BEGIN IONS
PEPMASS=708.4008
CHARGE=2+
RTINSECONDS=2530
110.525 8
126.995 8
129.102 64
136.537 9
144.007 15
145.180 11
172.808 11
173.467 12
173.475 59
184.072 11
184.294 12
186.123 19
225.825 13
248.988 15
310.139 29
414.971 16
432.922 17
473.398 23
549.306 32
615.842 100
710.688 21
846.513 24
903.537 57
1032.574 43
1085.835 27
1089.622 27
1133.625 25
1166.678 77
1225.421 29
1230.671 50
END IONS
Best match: GKPTEGALIALAM(ox)K
Conf.: 90%
Modified residues: oxidation on M13 | Chemical formula: C62H110N16O19S | Precursor error: +1.2 ppm | Protein match: Calcium-transporting ATPase type 2C member 1 (ATP2C1, P98194) | Neutral mass: 1414.787 Da
Identified fragments: 129.102 is y1-H2O; 186.123 is b2; 549.306 is y5; 615.842 is y12++; 846.513 is y8; 903.537 is y9; 1032.574 is y10; 1133.625 is y11; 1166.678 is y12-CH4SO; 1230.671 is y12

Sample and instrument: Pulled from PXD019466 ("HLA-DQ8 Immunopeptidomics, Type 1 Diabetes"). Sample from Homo sapiens. The sample: material: B lymphoblastoid cells (EBV-transformed), HLA-DQ8 immunopurified peptides; extract: anti-HLA-DQ immunoaffinity, acid elution. Take into account that no protease digestion was applied to these peptides. What were the spectra measured on? Orbitrap Fusion.